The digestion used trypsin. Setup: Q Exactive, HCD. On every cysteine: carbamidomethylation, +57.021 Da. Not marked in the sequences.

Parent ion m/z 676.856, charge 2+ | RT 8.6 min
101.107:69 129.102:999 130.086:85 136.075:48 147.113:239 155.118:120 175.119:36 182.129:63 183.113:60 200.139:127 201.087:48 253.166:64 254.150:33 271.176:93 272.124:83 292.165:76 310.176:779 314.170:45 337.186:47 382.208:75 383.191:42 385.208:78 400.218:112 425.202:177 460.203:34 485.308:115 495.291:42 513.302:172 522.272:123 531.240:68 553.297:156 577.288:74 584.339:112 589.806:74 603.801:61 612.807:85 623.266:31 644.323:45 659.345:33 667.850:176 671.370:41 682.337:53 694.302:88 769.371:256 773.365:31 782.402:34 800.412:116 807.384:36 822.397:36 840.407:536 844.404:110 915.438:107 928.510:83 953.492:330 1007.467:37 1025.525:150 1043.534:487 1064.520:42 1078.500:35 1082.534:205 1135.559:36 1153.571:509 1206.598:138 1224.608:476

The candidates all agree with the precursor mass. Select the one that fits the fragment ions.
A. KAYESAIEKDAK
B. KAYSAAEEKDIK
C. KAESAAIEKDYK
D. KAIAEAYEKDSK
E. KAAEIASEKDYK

Best fit: E
Matched b and y ions stand at 10 for A, 8 for B, 17 for C, 12 for D and 25 for E.

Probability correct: 99%
Annotation: [(101.107, "a1"), (129.102, "y1-H2O"), (130.086, "y1-NH3"), (136.075, "imm. Y"), (147.113, "y1"), (182.129, "b2-H2O"), (183.113, "b2-NH3"), (200.139, "b2"), (201.087, "int. AE"), (253.166, "b3-H2O"), (254.150, "b3-NH3"), (271.176, "b3"), (272.124, "int. AAE"), (292.165, "y2-H2O"), (310.176, "y2"), (314.170, "int. AEI"), (382.208, "b4-H2O"), (383.191, "b4-NH3"), (385.208, "int. AAEI"), (400.218, "b4"), (425.202, "y3"), (460.203, "int. SEKD"), (485.308, "a5"), (495.291, "b5-H2O"), (513.302, "b5"), (522.272, "b10++"), (553.297, "y4"), (577.288, "y10++"), (584.339, "b6"), (603.801, "b11++"), (612.807, "y11++"), (667.850, "precursor-H2O++"), (671.370, "b7"), (682.337, "y5"), (769.371, "y6"), (782.402, "b8-H2O"), (800.412, "b8"), (822.397, "y7-H2O"), (840.407, "y7"), (928.510, "b9"), (953.492, "y8"), (1025.525, "b10-H2O"), (1043.534, "b10"), (1064.520, "y9-H2O"), (1082.534, "y9"), (1135.559, "y10-H2O"), (1153.571, "y10"), (1206.598, "b11"), (1224.608, "y11")]